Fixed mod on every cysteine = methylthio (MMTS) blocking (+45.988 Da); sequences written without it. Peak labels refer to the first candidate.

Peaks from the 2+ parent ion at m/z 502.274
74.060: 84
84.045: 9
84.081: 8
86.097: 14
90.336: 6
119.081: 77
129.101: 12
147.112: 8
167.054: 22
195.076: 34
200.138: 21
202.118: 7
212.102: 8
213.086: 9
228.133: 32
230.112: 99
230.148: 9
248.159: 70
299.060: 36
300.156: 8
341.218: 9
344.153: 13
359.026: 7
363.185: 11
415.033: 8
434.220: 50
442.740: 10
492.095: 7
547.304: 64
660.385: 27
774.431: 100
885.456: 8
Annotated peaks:
74.060  a1
84.045  imm. Q-NH3
84.081  imm. K-NH3
86.097  imm. L/I
129.101  y1-H2O
147.112  y1
200.138  internal NI-CO
202.118  a2
212.102  b2-H2O
213.086  b2-NH3
228.133  internal NI
230.112  b2
230.148  y2-H2O
248.159  y2
300.156  internal IAD
341.218  internal NII
344.153  b3
363.185  y3
434.220  y4
442.740  y8-H2O^2
547.304  y5
660.385  y6
774.431  y7
885.456  y8-NH3
Likeliest peptide: TQNIIADTK
Match confidence: 0.99
Taxon: Saccharomyces cerevisiae
Neutral mass: 1002.533 Da
Order not fixed by the main ion series: T1-Q2

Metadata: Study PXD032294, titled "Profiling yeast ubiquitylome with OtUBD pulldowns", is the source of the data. Sampled organism(s): Saccharomyces cerevisiae. Proteins were subjected to digestion with trypsin. The peptides were measured on Q Exactive.